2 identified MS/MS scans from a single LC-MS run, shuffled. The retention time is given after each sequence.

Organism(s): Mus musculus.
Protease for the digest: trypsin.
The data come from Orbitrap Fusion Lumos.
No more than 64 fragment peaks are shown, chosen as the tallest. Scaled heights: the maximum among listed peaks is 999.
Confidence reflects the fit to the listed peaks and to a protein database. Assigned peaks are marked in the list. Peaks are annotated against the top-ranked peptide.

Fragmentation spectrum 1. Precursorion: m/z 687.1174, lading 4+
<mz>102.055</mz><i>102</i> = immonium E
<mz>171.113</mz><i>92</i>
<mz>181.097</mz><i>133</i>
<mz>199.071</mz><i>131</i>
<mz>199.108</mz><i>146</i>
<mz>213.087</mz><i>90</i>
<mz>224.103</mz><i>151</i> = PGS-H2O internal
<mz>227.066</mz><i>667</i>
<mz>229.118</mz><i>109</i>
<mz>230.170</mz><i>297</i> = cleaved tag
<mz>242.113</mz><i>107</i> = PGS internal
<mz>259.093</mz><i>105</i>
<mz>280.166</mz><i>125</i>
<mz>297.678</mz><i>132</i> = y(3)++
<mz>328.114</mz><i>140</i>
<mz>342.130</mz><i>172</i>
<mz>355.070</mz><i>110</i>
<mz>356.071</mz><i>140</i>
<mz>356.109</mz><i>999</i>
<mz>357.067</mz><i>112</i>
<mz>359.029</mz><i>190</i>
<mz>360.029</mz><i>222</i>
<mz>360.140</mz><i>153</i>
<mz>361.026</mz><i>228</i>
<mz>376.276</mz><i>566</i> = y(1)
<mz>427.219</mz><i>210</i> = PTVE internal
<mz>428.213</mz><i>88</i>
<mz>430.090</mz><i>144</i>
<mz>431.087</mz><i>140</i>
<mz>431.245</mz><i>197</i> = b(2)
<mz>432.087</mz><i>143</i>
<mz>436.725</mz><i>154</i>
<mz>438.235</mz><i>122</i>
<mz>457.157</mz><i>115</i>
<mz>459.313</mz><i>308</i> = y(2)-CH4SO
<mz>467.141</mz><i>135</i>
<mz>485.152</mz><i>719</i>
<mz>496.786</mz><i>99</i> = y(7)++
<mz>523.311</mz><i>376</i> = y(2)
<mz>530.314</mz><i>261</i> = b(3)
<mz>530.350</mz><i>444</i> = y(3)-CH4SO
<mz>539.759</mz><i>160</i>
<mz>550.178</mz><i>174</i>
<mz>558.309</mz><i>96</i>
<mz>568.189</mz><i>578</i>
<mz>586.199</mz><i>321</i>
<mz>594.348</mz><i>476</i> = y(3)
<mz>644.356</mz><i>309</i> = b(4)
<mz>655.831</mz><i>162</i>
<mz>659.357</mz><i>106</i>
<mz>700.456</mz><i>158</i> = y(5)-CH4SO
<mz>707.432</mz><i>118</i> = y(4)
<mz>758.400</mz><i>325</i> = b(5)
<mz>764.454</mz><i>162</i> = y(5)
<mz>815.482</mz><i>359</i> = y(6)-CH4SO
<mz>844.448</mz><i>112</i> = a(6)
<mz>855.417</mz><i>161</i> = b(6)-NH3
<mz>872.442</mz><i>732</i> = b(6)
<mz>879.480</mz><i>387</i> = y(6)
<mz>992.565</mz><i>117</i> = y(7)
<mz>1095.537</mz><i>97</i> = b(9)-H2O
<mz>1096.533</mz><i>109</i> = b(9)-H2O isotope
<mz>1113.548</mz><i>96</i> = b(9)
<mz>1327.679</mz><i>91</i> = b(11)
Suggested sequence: (tmt)-SNVNNNPGSITPTVELN(deam)GLAM(ox)K(tmt)
Est. probability: 99%
Competing matches: n/a
tR = 57.4 min

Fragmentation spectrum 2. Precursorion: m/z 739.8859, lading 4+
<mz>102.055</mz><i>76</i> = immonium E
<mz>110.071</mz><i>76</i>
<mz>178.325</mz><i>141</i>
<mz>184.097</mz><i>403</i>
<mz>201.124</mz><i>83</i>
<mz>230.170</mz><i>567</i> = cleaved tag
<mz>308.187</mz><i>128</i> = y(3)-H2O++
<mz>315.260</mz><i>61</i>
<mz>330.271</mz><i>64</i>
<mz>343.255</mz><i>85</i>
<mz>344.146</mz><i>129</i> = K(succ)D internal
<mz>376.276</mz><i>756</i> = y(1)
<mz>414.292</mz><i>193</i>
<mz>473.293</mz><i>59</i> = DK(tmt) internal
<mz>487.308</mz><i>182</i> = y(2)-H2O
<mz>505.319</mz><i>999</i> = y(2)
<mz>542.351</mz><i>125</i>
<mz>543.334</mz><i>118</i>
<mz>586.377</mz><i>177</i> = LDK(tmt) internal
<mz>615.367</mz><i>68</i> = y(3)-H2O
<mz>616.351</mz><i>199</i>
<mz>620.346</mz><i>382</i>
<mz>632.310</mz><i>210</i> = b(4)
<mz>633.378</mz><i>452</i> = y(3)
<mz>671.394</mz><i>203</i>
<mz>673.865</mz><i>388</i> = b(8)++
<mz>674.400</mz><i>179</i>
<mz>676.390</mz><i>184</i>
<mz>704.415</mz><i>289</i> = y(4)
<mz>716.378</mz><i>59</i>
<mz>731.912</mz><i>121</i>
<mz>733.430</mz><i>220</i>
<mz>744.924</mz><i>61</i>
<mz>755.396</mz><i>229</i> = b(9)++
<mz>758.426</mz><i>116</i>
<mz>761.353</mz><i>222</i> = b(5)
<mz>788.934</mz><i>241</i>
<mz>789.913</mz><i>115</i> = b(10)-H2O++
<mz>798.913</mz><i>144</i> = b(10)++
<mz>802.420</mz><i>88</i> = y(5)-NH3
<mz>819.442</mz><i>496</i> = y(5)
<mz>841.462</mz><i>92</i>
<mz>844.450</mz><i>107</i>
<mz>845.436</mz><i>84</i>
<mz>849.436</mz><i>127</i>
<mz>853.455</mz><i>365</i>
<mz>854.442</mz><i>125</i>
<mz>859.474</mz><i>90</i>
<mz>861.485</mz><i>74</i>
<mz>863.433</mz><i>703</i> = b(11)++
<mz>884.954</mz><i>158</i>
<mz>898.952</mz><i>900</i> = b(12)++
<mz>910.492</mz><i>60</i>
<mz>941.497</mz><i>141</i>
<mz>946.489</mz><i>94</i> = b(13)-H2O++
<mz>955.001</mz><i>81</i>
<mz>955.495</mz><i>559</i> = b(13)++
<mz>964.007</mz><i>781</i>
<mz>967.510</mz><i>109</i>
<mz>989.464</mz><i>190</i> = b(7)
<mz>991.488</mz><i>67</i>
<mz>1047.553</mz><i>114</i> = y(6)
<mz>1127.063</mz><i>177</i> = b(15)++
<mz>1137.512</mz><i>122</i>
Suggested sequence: (tmt)-GTEDELDK(tmt)YSEALK(succ)DAQEK(tmt)
Est. probability: 90%
Competing matches: n/a
tR = 63.3 min